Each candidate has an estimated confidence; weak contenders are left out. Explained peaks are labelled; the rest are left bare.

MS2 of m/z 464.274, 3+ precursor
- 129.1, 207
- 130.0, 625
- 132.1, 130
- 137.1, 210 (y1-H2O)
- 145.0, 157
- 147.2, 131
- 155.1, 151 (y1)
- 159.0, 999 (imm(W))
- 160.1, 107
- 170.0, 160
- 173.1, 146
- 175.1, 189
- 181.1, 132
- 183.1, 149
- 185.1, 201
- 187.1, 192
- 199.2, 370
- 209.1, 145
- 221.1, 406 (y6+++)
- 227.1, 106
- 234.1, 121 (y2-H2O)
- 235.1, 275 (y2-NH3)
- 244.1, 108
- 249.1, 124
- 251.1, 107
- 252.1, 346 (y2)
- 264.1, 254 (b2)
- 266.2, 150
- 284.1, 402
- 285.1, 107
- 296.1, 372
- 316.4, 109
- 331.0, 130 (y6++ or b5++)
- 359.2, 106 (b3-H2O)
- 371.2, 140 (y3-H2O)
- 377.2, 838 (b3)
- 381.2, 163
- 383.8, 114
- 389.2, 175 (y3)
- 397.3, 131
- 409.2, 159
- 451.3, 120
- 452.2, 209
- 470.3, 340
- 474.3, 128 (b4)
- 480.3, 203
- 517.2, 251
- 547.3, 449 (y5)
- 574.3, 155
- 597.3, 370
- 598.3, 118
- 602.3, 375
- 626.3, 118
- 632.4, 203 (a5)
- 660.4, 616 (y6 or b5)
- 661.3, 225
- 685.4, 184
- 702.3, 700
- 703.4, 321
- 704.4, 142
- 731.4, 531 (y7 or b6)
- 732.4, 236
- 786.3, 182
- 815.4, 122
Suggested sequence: R[Label:13C(6)15N(4)]PLPWALSAHPK[Label:13C(6)15N(2)] - 99%
Modifications: a heavy SILAC label on R1 and a heavy SILAC label on K12; Chemical formula: C53[13C]12H101N13[15N]6O14; Explained intensity: 39%; Backbone bonds with an ion: 8 of 11; Order not shown by the fragments: R1-P2, W5-A6, S8-A9

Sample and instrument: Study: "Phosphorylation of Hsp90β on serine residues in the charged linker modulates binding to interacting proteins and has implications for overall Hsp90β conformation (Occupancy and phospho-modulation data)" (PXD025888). Sample origin: Homo sapiens. Acquisition instrument: Orbitrap Fusion. Fragment masses are of low resolution, good to about 0.5 m/z.